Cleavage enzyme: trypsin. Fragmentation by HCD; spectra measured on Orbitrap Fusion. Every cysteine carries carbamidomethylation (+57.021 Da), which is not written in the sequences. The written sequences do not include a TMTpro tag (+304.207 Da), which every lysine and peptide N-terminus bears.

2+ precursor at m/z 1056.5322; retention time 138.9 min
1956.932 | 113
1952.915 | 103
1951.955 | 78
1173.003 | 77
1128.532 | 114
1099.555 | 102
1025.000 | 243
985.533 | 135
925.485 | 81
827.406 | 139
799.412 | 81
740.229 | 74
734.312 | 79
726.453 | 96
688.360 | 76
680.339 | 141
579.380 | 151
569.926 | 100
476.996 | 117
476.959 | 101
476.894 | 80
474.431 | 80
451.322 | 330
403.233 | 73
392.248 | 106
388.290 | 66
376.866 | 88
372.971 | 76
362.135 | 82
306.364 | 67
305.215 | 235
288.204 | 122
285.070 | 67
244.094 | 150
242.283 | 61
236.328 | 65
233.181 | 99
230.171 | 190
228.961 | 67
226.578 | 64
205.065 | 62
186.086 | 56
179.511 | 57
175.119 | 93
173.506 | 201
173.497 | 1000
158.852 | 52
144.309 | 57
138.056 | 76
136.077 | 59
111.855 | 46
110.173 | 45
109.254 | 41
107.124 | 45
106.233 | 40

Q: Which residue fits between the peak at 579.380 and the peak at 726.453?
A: The gap amounts to 147.073; the matching residue is phenylalanine (F) at residue mass 147.068.

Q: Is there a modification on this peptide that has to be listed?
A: No modification to report.

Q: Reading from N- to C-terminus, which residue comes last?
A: Lysine [K].

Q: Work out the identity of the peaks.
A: y1 451.322, y2 579.380, y3 726.453, y6 1099.555, b1 392.248, b3 680.339, b4 827.406, b7 1128.532, a4 799.412, whole tag 305.215

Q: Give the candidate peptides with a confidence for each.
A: SCQFSVDEEFQK (99%)

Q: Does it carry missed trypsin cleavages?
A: No, none.

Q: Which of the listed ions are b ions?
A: b1, b3, b4 and b7.

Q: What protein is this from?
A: General transcription factor IIE subunit 2 (Gtf2e2, Q9D902), residues 208 to 219.